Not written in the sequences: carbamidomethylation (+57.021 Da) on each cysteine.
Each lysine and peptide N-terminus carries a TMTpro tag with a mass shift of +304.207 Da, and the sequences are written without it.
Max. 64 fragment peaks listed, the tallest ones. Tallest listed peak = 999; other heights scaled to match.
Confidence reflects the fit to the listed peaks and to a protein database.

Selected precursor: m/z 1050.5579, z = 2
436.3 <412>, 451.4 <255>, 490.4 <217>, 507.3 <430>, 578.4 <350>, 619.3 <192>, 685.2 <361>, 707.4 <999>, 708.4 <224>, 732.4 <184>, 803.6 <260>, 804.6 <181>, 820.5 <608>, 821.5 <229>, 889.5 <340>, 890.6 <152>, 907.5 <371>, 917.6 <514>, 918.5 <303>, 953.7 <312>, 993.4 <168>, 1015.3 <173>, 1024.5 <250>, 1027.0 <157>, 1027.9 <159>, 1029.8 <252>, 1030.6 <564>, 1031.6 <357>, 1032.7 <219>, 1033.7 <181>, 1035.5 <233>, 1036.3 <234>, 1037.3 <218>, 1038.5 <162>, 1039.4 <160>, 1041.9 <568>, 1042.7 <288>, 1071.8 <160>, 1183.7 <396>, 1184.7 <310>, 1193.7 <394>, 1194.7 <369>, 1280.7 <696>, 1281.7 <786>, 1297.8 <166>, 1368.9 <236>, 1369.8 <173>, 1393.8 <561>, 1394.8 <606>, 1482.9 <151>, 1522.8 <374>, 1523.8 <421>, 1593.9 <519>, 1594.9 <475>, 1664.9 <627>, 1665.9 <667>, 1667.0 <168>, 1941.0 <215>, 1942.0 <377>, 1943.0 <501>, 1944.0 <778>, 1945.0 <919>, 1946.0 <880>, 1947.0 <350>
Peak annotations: 436.3 b1; 490.4 y4; 507.3 b2; 578.4 b3; 619.3 y5; 707.4 b4; 708.4 b4+i; 732.4 y6; 803.6 y7; 820.5 b5; 821.5 b5+i; 889.5 b6-18; 890.6 b6-18+i; 907.5 b6; 917.6 y8; 918.5 y8+i; 1030.6 y9; 1031.6 y9+i; 1041.9 p-18^2; 1042.7 a7; 1183.7 b8; 1184.7 b8+i; 1193.7 y10; 1194.7 y10+i; 1280.7 y11; 1297.8 b9; 1368.9 b10; 1369.8 b10+i; 1393.8 y12; 1394.8 y12+i; 1522.8 y13; 1523.8 y13+i; 1593.9 y14; 1594.9 y14+i; 1664.9 y15; 1665.9 y15+i
Best match: MAAELSYLNAIEESVR
Certainty: firm
Theoretical neutral mass: 2099.0893 Da; Precursor error: +5.7 ppm; Backbone bonds with an ion: 12 of 15; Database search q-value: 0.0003; Protein's organism: Homo sapiens; Stretches of unproven order: E13-R16

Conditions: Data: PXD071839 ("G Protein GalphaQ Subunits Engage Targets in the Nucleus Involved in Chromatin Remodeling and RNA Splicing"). The sample derives from Homo sapiens. Conditions of this sample: strain: HEK293A; material: cells; extract: streptavidin pulldown of biotinylated proteins; multiplexed conditions: Galphaq(Q209L)-TurboID, Galphaq(wild type)-TurboID, TurboID-CaaX control. The digesting enzyme was trypsin. For these measurements the instrument was Orbitrap Fusion and fragmentation was done by CID. Fragment tolerance: 0.5 m/z.